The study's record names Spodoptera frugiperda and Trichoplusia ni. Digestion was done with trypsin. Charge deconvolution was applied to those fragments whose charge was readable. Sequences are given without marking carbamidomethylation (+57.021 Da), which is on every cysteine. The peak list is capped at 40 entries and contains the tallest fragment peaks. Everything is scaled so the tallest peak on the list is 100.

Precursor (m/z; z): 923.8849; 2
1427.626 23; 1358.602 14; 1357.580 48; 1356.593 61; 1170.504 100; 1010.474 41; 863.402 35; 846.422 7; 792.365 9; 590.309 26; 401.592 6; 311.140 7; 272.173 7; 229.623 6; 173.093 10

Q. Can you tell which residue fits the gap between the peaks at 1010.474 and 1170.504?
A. A gap of 160.030 fits cysteine (C) with carbamidomethylation, residue mass 160.031.

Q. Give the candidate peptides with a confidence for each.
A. TASCAWCFASDFNGPR, confident, 99%

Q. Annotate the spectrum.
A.
b2: 173.093
y2: 272.173
y5: 590.309
y7: 792.365
y8: 863.402
y9: 1010.474
y10: 1170.504
y11: 1356.593
y12: 1427.626

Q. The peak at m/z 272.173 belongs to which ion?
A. Peak m/z 272.173 -> y2: the last 2 residues (PR), charge 1+.

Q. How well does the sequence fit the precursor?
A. theoretical_mz=923.8854; error=-0.6 ppm.

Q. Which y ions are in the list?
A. y2, y5, y7, y8, y9, y10, y11 and y12.

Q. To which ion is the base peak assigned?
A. m/z 1170.504 represents y10, namely the last 10 residues (CFASDFNGPR), charge 1+.